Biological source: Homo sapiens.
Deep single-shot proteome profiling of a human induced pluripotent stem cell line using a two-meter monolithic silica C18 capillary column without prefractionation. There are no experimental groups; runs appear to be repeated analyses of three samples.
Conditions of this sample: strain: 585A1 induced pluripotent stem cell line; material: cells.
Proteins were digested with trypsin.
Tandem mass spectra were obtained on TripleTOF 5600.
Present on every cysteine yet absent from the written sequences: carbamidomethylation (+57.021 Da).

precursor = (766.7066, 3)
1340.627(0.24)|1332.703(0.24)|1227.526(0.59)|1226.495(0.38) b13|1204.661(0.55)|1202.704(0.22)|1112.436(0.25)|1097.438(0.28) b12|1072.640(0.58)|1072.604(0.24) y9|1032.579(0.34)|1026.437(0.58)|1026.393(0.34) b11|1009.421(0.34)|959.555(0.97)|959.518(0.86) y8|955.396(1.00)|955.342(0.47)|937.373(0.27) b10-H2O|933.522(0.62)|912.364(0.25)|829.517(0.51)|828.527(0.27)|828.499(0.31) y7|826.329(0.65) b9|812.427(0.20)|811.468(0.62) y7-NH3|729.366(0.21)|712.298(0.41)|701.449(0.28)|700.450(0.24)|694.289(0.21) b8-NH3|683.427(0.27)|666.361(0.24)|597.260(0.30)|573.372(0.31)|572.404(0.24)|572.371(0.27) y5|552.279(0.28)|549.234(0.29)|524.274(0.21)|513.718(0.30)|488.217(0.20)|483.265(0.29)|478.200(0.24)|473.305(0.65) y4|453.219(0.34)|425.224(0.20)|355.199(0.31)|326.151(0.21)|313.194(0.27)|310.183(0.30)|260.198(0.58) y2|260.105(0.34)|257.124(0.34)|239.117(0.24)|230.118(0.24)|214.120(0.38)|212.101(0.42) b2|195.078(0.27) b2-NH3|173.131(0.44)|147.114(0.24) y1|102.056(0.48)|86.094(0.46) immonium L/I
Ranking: {"NPGVGNGDDEAAELMQQVNVLK": 0.98}
Modifications: none; Calculated monoisotopic mass: 2297.0958 Da; Intensity explained: 30%; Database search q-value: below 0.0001; Protein: Microtubule-associated protein RP/EB family member 1 (MAPRE1, Q15691); Organism: Homo sapiens; Order not shown by the fragments: N1-P2, G3-D9, E10-A11, N19-V20